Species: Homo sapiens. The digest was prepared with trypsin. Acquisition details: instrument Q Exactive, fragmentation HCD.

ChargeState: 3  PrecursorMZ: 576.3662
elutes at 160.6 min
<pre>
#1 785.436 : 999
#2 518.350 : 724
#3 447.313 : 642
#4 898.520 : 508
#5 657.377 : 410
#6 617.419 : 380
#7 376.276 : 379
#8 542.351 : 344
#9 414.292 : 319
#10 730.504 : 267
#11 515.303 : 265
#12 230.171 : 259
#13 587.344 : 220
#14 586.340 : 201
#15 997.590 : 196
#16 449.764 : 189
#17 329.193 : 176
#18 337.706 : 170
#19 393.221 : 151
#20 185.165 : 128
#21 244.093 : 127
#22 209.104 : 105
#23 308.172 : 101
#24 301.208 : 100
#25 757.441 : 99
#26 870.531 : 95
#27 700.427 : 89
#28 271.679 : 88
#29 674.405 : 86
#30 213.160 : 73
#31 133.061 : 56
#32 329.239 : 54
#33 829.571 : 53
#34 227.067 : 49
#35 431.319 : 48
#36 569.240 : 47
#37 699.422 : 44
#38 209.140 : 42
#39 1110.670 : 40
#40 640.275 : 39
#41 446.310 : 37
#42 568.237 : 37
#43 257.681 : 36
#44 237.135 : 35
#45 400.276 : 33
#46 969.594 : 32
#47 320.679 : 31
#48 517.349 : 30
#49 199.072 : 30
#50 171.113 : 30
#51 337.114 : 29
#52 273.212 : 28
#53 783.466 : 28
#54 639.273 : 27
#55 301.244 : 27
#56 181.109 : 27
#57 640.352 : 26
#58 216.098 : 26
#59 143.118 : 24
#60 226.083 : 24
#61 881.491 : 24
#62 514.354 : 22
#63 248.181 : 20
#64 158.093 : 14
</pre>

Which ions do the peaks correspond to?
785.436 -> b5; 518.350 -> y3; 447.313 -> y2; 898.520 -> b6; 657.377 -> b4; 617.419 -> y4; 376.276 -> y1; 542.351 -> b3; 414.292 -> b2; 730.504 -> y5; 230.171 -> cleaved tag; 997.590 -> b7; 185.165 -> internal LV-CO; 244.093 -> internal QD; 301.208 -> b1; 757.441 -> a5; 870.531 -> a6; 213.160 -> internal LV; 829.571 -> y6; 1110.670 -> b8; 969.594 -> a7; 171.113 -> internal VA; 273.212 -> a1; 640.352 -> b4-NH3; 216.098 -> internal QD-CO; 143.118 -> internal VA-CO; 881.491 -> b6-NH3; 514.354 -> a3

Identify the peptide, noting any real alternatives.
{"[TMT6plex]-ALQDQLVLVAAK[TMT6plex]": "99%"}

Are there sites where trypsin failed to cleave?
The peptide contains none.

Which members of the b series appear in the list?
b1, b2, b3, b4, b5, b6, b7 and b8.